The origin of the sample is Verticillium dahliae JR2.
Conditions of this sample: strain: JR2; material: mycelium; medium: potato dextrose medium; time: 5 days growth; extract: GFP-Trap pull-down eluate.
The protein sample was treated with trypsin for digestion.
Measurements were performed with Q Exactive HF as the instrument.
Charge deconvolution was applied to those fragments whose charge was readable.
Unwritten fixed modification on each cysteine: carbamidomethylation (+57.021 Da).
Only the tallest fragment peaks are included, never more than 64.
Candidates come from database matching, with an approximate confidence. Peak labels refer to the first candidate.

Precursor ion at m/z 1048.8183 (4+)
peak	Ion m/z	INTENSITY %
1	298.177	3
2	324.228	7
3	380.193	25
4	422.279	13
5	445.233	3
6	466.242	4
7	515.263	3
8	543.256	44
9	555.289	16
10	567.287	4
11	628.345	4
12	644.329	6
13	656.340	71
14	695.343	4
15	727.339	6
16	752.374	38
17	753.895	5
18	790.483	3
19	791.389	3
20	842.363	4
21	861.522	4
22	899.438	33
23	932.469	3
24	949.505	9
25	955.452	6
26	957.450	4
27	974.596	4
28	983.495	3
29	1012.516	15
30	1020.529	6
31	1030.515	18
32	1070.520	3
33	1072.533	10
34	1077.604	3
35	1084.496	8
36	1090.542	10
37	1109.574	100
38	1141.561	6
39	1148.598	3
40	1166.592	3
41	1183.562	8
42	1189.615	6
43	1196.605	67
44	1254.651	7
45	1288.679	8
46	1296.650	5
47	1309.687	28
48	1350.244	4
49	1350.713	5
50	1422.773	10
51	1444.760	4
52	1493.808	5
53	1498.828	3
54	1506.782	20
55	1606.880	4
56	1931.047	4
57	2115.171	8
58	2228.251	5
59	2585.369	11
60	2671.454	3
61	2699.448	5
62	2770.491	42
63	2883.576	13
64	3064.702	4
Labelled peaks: y(3) = 466.242, y(4) = 567.287, y(5) = 695.343, y(6) = 752.374, y(7) = 899.438, y(8) = 1012.516, y(9) = 1109.574, y(9)^2 = 555.289, y(10) = 1196.605, y(11) = 1309.687, y(12) = 1422.773, y(13) = 1493.808, y(14) = 1606.880, b(3) = 380.193, b(4) = 543.256, b(5) = 656.340, b(8) = 949.505, b(9) = 1077.604, b(25) = 2699.448, b(25)^2 = 1350.244, b(26) = 2770.491, b(27) = 2883.576, b(28)^2 = 1498.828, a(4) = 515.263, a(5) = 628.345, a(25) = 2671.454, internal LSP = 298.177
Peptide call: [Acetyl]-SLHYLPPVKPSAIALGTIFNHTADLAILSPLFGQTYQR [good]
PTMs: acetylation on the N-terminus
Precursor mass error: -1.9 ppm
Explained intensity: 70%
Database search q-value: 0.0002
Precursor neutral mass: 4191.244 Da